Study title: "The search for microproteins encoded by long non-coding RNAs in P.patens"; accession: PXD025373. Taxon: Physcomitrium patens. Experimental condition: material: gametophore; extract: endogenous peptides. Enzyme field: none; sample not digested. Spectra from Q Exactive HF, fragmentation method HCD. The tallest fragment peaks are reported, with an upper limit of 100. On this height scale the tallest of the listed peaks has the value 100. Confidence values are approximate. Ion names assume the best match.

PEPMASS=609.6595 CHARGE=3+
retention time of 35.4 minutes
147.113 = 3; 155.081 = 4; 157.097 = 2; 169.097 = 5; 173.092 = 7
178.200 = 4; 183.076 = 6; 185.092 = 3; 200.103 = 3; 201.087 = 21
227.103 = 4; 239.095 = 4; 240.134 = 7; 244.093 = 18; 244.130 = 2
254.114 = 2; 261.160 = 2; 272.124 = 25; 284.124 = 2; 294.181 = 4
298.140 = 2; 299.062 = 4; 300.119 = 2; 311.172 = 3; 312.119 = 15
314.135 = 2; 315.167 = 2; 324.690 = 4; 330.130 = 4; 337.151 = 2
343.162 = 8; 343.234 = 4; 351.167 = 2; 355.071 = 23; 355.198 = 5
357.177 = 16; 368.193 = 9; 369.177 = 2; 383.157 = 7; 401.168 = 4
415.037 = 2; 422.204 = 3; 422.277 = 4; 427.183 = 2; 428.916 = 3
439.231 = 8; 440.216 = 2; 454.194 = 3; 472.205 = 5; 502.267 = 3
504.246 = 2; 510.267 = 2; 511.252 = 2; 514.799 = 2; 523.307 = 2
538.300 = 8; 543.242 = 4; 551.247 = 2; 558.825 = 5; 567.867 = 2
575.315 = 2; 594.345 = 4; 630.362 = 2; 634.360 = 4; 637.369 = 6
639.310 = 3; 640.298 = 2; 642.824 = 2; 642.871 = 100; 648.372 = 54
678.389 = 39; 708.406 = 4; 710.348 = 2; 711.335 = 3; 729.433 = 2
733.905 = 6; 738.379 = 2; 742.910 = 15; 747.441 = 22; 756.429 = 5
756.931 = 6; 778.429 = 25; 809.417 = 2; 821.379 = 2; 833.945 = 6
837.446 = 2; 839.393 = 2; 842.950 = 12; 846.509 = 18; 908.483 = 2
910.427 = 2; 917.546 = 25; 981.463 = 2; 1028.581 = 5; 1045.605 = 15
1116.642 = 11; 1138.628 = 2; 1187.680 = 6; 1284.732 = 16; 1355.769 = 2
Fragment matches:
y1	147.113
y2	294.181
y3	422.277
y5	648.372
y5^2+	324.690
y6	747.441
y7	846.509
y8	917.546
y9	1045.605
y9^2+	523.307
y10	1116.642
y10^2+	558.825
y11	1187.680
y11^2+	594.345
y12	1284.732
y12^2+	642.871
y13	1355.769
y13^2+	678.389
y14^2+	742.910
y15^2+	778.429
y16^2+	842.950
b3	272.124
b4	343.162
b5	472.205
b6	543.242
b7	640.298
b8	711.335
b10	910.427
b11	981.463
y5-H2O	630.362
y6-H2O	729.433
y9-NH3	1028.581
y9-NH3^2+	514.799
y12-NH3^2+	634.360
y14-H2O^2+	733.905
y16-H2O^2+	833.945
b3-H2O	254.114
b5-H2O	454.194
a3	244.130
a4	315.167
internal AP	169.097
internal AE-CO	173.092
internal AE-H2O	183.076
internal AQ	200.103
internal AE	201.087
internal PE	227.103
internal APA	240.134
internal EAP	298.140
internal APAA	311.172
internal EAE-H2O	312.119
internal EAE	330.130
internal PEK	355.198
internal PAAQ	368.193
internal AEAP	369.177
internal AEAE	401.168
internal PAAQA	439.231
internal PEKF	502.267
internal PAAQAV	538.300
Best candidate: AAEAEAPAAQAVVPEKFK
Assignment confidence: firm
Modified residues: none
Chemical formula: C82H131N21O26
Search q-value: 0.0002
Protein: ATP synthase F1 complex delta/epsilon subunit N-terminal domain-containing protein (LOC112281915, A0A2K1KQR0)
Protein's organism: Physcomitrium patens
Observed mass: 1825.957 Da
Residues whose order the peaks leave open: P14-E15